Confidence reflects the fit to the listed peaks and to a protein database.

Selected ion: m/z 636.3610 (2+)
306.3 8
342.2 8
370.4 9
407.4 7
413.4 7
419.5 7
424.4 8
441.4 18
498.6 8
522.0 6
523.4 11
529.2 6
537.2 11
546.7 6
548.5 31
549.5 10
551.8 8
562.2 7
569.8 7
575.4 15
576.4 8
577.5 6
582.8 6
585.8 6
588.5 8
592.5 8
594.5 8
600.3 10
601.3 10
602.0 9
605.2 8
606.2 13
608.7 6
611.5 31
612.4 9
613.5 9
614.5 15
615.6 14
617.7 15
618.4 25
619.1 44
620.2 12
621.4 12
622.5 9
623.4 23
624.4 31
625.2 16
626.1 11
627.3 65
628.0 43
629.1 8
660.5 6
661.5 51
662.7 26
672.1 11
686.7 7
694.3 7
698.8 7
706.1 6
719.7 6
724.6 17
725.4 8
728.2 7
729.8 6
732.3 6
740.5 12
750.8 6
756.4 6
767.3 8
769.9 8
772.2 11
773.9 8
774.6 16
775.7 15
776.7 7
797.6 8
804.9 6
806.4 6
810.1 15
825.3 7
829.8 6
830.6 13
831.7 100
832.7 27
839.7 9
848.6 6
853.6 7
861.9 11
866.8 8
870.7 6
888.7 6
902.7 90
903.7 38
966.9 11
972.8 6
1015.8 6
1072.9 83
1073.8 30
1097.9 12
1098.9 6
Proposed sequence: AQGLAGLLELMR, very high
Calculated monoisotopic mass: 1270.7067 Da | Precursor error: +0.6 ppm | Cleavages seen: 10 of 11 | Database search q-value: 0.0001
Explained peaks:
- y2, 306.3
- b4, 370.4
- a5, 413.4
- y3, 419.5
- b5-NH3, 424.4
- b5, 441.4
- y10 2+, 537.2
- y4, 548.5
- y4 13C, 549.5
- b7-NH3, 594.5
- b7, 611.5
- b7 13C, 612.4
- precursor-H2O 2+, 627.3
- y5, 661.5
- y5 13C, 662.7
- b8, 724.6
- b8 13C, 725.4
- y6, 774.6
- y7, 831.7
- y7 13C, 832.7
- b9, 853.6
- y8, 902.7
- y8 13C, 903.7
- b10, 966.9
- y9, 1015.8
- y10, 1072.9
- y10 13C, 1073.8
- b11, 1097.9
- b11 13C, 1098.9

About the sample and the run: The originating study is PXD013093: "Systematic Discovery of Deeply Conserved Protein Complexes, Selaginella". The sample analysed here came from Selaginella moellendorffii. Recorded for this sample: run type: fraction series; material: green tissue; extract: native protein extract, size exclusion chromatography; fraction: SEC fraction 20. Cleaved with trypsin. Instrument: Orbitrap Fusion Lumos. Low-resolution MS/MS; allow 0.5 m/z on fragment masses.